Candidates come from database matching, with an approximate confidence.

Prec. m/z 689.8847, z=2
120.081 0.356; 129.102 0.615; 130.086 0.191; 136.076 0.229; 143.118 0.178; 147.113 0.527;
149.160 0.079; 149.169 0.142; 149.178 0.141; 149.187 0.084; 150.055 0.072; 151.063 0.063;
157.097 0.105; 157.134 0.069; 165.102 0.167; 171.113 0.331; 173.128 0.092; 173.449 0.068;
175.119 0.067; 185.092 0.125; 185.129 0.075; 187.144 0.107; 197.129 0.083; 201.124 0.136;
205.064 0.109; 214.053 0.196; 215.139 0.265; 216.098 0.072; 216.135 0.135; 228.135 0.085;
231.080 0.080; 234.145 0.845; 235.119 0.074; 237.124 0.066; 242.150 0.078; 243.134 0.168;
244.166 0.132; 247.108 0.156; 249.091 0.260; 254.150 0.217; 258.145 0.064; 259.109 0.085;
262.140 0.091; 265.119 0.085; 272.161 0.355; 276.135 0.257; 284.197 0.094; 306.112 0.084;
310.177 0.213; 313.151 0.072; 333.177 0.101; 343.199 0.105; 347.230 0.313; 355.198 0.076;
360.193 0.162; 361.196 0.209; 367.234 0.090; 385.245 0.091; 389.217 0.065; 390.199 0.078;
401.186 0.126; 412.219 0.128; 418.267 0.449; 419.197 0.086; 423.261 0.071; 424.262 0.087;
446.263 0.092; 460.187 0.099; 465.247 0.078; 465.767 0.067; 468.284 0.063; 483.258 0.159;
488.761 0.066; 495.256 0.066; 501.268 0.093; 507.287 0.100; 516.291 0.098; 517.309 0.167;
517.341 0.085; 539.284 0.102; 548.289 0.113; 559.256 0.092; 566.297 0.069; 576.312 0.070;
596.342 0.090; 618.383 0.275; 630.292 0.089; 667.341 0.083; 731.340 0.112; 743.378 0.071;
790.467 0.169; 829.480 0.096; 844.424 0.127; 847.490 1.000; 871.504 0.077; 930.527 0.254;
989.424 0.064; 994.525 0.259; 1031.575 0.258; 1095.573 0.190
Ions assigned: y1 +K = 147.113, y2 +S = 234.145, y3 +I = 347.230, y4 +A = 418.267, y5 +V = 517.341, y6 +T = 618.383, y8 +TA = 790.467, y9 +G = 847.490, y10 +M[+15.9949] = 994.525, y11 +T = 1095.573, y11 2+ = 548.289, b2 +IG = 171.113, b3 +I = 284.197, b4 +T = 385.245, y1-H2O = 129.102, y1-NH3 = 130.086, y2-H2O = 216.135, y9-H2O = 829.480, y10-CH4SO = 930.527, y10-H2O 2+ = 488.761, y11-CH4SO = 1031.575, y11-CH4SO 2+ = 516.291, y11-H2O 2+ = 539.284, b4-H2O = 367.234, b5-CH4SO = 468.284, b8-H2O = 743.378, b9-H2O = 844.424, a2 = 143.118, internal-GIT-H2O = 254.150, internal-GIT = 272.161, internal-TM[+15.9949]G = 306.112, internal-ATVA = 343.199, internal-GITM[+15.9949] = 419.197
Putative peptide: IGITM[+15.9949]GTATVAISK
Reliability: 99%
Modifications: oxidation on M5; Precursor mass error: +0.8 ppm; Intensity explained: 51%; Cleavages seen: 11 of 13; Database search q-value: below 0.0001; Taxon: Fusobacterium nucleatum; Precursor neutral mass: 1377.755 Da

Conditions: The sample was prepared from Fusobacterium nucleatum subsp. nucleatum ATCC 23726. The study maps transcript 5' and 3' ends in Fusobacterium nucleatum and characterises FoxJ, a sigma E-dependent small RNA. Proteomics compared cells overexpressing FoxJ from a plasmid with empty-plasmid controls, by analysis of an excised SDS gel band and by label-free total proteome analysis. Sample conditions: strain: ATCC 23726; material: cells; genome: NZ_CP028109.1. Peptides were generated by digestion with trypsin. Spectra were recorded on Orbitrap Fusion using HCD fragmentation.